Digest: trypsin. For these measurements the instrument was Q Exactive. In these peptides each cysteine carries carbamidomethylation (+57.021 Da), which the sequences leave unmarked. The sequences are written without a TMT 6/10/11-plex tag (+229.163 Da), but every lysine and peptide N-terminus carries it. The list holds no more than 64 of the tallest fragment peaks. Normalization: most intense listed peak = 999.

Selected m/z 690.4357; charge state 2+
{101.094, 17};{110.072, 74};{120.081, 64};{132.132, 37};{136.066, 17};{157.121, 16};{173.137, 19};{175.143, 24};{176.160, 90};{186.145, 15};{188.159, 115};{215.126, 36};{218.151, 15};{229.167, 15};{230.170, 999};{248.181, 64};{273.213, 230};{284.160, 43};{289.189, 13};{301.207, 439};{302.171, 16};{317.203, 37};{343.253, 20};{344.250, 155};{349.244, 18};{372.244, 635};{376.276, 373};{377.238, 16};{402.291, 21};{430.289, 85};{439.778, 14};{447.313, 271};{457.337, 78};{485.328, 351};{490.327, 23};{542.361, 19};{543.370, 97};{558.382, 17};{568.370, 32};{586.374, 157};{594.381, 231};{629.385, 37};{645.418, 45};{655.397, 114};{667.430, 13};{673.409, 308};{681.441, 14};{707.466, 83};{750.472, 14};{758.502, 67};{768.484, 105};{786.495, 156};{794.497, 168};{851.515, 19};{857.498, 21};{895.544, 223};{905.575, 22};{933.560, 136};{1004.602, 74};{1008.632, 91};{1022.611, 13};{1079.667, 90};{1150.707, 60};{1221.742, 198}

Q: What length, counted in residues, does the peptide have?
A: The peptide has 7 residues.

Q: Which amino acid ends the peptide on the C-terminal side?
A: K = lysine.

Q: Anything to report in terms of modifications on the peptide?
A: Yes, it has oxidation on M3.

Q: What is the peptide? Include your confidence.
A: {"AAM[+15.9949]GKAK": "probable"}

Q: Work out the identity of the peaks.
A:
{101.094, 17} ?;{110.072, 74} ?;{120.081, 64} ?;{132.132, 37} ?;{136.066, 17} ?;{157.121, 16} ?;{173.137, 19} ?;{175.143, 24} ?;{176.160, 90} ?;{186.145, 15} ?;{188.159, 115} ?;{215.126, 36} ?;{218.151, 15} ?;{229.167, 15} ?;{230.170, 999} cleaved tag;{248.181, 64} ?;{273.213, 230} a1;{284.160, 43} ?;{289.189, 13} ?;{301.207, 439} b1;{302.171, 16} ?;{317.203, 37} ?;{343.253, 20} ?;{344.250, 155} a2;{349.244, 18} ?;{372.244, 635} b2;{376.276, 373} y1;{377.238, 16} ?;{402.291, 21} ?;{430.289, 85} y2-NH3;{439.778, 14} ?;{447.313, 271} y2;{457.337, 78} ?;{485.328, 351} ?;{490.327, 23} ?;{542.361, 19} ?;{543.370, 97} ?;{558.382, 17} ?;{568.370, 32} ?;{586.374, 157} ?;{594.381, 231} ?;{629.385, 37} ?;{645.418, 45} ?;{655.397, 114} ?;{667.430, 13} ?;{673.409, 308} ?;{681.441, 14} ?;{707.466, 83} ?;{750.472, 14} ?;{758.502, 67} ?;{768.484, 105} ?;{786.495, 156} ?;{794.497, 168} ?;{851.515, 19} ?;{857.498, 21} ?;{895.544, 223} ?;{905.575, 22} ?;{933.560, 136} b5;{1004.602, 74} b6;{1008.632, 91} y5;{1022.611, 13} ?;{1079.667, 90} y6;{1150.707, 60} ?;{1221.742, 198} ?

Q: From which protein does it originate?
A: Putative stereocilin-like protein (STRCP1, A6NGW2), residues 1505 to 1511; the same sequence is also encoded elsewhere (other genes: 1).

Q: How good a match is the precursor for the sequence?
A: That is an error of -0.5 ppm, since the calculated m/z is 690.4360.

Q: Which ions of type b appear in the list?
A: b1, b2, b5 and b6.

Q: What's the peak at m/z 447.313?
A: You are looking at y2 at m/z 447.313, which corresponds to the last 2 residues (AK), charge 1+.